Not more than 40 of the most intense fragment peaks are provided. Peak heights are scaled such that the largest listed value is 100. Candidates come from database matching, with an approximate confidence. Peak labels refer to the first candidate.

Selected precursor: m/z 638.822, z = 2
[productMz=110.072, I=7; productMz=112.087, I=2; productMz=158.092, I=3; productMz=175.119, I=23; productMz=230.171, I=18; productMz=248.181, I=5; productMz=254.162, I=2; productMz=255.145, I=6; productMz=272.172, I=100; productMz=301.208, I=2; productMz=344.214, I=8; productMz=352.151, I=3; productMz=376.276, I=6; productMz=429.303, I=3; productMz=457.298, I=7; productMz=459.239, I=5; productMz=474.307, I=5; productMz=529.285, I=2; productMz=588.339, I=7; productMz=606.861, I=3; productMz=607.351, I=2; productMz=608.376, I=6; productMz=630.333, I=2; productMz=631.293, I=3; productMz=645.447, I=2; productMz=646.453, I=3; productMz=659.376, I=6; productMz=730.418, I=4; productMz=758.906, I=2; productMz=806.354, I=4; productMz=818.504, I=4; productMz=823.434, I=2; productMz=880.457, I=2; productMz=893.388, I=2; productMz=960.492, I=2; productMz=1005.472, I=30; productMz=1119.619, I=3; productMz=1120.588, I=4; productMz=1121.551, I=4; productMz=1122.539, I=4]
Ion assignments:
y1+	175.119
y2+	272.172
b1+	344.214
b2+	457.298
b3+	588.339
b4+	659.376
b5+	730.418
b7+	1005.472
y1-NH3+	158.092
y2-H2O+	254.162
y2-NH3+	255.145
a2+	429.303
imm R-NH3	112.087
cleaved tag	230.171
Proposed sequence: [+229.1629]-NIMAAC[+57.0215]DPR
Confidence in the match: high, 99%
PTMs: a TMT 6/10/11-plex tag on the N-terminus and carbamidomethylation on C6
Backbone bonds with an ion: 7 of 8
Organism: Rattus norvegicus
Neutral mass: 1275.629 Da
Order not fixed by the main ion series: C6-D7

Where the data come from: Sample origin: Rattus norvegicus. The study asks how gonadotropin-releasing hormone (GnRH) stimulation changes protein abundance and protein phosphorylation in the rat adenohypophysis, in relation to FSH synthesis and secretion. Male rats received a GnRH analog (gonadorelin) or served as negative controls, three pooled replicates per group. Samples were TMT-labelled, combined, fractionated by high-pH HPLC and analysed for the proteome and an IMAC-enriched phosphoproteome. Sample details: material: adenohypophysis; multiplexed conditions: negative control and GnRH (gonadorelin) treated. Protease: trypsin. The instrument was Q Exactive HF, and the fragmentation method was HCD.